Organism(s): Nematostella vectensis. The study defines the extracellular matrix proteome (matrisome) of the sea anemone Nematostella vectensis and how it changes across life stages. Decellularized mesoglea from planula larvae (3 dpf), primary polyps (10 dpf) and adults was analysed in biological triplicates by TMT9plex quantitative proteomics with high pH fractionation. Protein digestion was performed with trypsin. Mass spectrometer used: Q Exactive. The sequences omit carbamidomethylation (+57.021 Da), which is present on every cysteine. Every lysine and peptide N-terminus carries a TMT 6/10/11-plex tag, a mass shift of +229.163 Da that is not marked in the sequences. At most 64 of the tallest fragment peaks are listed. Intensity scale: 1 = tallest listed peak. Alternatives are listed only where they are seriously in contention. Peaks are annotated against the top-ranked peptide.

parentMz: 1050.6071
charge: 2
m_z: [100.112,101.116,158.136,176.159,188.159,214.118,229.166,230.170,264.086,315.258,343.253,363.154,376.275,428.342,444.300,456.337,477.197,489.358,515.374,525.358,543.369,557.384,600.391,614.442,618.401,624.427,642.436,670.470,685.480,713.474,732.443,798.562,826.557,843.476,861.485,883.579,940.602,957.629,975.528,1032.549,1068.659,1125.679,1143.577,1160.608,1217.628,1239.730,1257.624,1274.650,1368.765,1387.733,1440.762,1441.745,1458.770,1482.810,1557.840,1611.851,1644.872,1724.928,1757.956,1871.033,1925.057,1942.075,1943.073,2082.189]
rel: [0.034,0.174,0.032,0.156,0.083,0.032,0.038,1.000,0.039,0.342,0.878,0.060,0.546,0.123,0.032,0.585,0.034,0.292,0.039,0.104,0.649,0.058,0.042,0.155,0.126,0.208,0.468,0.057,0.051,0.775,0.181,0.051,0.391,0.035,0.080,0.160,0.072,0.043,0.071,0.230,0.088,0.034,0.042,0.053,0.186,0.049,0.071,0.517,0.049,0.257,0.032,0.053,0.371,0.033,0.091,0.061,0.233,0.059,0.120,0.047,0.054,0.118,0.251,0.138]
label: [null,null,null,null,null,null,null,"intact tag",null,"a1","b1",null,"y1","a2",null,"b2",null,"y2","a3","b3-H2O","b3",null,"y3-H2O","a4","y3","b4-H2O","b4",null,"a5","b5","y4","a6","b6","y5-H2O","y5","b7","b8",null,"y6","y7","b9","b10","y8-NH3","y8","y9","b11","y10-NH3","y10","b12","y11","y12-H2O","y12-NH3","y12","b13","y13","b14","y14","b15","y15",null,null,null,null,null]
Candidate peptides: {"LISVALGGQGNENELK": "99%"}
PTMs: only the fixed ones; Elemental formula: C86[13C]8H160N22[15N]2O29; Calculated mass: 2099.1992 Da; Error: +0.2 ppm; Explained intensity: 87%; Bonds covered: 15 of 15; Taxon: Nematostella vectensis; Order taken from the database: none